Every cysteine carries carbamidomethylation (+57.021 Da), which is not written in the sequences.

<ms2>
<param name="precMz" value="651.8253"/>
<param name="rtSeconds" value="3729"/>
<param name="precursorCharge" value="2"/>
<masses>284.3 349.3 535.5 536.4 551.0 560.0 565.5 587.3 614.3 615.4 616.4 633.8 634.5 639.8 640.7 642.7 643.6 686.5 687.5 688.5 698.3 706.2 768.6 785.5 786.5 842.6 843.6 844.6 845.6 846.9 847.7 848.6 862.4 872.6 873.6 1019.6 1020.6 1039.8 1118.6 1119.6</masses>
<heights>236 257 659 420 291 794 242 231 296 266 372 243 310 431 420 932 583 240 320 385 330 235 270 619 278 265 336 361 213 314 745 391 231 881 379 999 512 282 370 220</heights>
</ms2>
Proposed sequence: IAVFSSYWSSR
Probability: 0.99
Share of listed intensity explained: 50% | Backbone bonds with an ion: 7 of 10 | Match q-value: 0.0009 | Source protein: Protein rogdi homolog (Rogdi, Q3TDK6) | Residues: 275-285 | Protein's organism: Mus musculus | Measured neutral mass: 1301.636 Da
Ion assignments:
mz,ion
284.3,b3
349.3,y3
535.5,y4
551.0,y9-H2O²⁺
560.0,y9²⁺
642.7,precursor-H2O²⁺
698.3,y5
768.6,b7
785.5,y6
786.5,y6 13C
872.6,y7
873.6,y7 13C
1019.6,y8
1020.6,y8 13C
1118.6,y9
1119.6,y9 13C

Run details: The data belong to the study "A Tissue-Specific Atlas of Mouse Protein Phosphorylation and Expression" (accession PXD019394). Organism of origin: Mus musculus. Conditions of this sample: run type: fraction series; material: brain; extract: whole proteome, in-gel tryptic digest; fraction: 10. The protein sample was treated with trypsin for digestion. The fragmentation method was CID, and the measurements were made on LTQ Orbitrap. MS2 resolution: low (0.5 m/z tolerance).